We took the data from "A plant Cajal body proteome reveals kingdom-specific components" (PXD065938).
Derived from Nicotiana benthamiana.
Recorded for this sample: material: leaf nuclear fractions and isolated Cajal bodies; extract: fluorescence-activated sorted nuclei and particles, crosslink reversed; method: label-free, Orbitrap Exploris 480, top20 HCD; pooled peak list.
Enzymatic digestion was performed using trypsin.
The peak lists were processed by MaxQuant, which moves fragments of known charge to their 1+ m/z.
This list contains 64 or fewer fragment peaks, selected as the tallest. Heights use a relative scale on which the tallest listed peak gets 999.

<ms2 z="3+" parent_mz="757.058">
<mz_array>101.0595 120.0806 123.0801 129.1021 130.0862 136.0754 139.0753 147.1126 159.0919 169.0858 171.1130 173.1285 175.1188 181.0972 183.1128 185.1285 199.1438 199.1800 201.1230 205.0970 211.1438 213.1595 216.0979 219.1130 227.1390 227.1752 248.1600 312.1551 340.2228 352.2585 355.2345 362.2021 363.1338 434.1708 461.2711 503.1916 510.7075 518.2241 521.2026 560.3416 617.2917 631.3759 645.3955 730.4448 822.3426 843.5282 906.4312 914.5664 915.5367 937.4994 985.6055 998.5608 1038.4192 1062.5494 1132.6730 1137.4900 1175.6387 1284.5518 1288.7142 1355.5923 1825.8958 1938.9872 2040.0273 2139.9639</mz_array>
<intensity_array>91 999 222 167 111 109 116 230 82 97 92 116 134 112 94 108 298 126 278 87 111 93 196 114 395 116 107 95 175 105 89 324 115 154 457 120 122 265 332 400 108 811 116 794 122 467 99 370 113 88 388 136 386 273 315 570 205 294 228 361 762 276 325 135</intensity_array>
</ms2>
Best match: SQM(+15.99)ASPGFTDVFAALVAVVNTK (0.99)
Modifications: oxidation on M3; Elemental formula: C101H161N25O32S; Matched intensity: 64%; Neutral mass: 2268.152 Da
Annotation:
147.1126: y1+
248.1600: y2+
362.2021: y3+
461.2711: y4+
560.3416: y5+
631.3759: y6+
730.4448: y7+
843.5282: y8+
914.5664: y9+
985.6055: y10+
1132.6730: y11+
216.0979: b2+
363.1338: b3+
434.1708: b4+
521.2026: b5+
822.3426: b8+
1038.4192: b10+
1137.4900: b11+
1284.5518: b12+
1355.5923: b13+
129.1021: y1-H2O+
130.0862: y1-NH3+
503.1916: b5-H2O+
171.1130: internal-VA
185.1285: internal-AL
199.1438: internal-VV
205.0970: internal-GF
213.1595: internal-LV
219.1130: internal-FA
355.2345: internal-AALV
518.2241: internal-PGFTD
617.2917: internal-PGFTDV
120.0806: imm. F